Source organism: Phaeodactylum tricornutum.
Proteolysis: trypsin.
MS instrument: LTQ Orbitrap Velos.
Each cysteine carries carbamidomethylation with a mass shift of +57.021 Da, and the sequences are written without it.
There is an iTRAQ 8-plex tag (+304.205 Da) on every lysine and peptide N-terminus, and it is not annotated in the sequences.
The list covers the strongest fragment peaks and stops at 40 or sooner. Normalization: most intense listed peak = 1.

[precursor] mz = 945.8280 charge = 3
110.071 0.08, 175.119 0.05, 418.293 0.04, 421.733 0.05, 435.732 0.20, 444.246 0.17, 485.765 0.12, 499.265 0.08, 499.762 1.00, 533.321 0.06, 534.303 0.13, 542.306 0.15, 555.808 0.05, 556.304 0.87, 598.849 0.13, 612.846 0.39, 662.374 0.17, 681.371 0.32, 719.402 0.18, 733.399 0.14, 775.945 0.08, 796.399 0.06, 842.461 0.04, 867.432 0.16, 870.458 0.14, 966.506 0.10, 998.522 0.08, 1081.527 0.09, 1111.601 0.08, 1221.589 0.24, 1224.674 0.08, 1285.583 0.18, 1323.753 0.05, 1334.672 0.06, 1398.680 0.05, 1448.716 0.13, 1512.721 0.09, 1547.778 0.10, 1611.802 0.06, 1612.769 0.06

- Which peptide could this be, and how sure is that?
  IDEAHQLIVNLGM(ox)DVADFPVYR (0.99)

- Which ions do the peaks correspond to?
  110.071 [H immonium]; 175.119 [y1+]; 418.293 [b1+]; 435.732 [b5++]; 499.762 [b6++]; 533.321 [b2+]; 534.303 [y4+]; 556.304 [b7++]; 612.846 [b8++]; 662.374 [b3+]; 681.371 [y5+]; 719.402 [b10++]; 733.399 [b4+]; 775.945 [b11++]; 796.399 [y6+]; 842.461 [a5+]; 867.432 [y7+]; 870.458 [b5+]; 966.506 [y8+]; 998.522 [b6+]; 1081.527 [y9+]; 1111.601 [b7+]; 1221.589 [y11-CH4SO+]; 1224.674 [b8+]; 1285.583 [y11+]; 1323.753 [b9+]; 1334.672 [y12-CH4SO+]; 1398.680 [y12+]; 1448.716 [y13-CH4SO+]; 1512.721 [y13+]; 1547.778 [y14-CH4SO+]; 1611.802 [y14+]

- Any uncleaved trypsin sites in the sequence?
  None.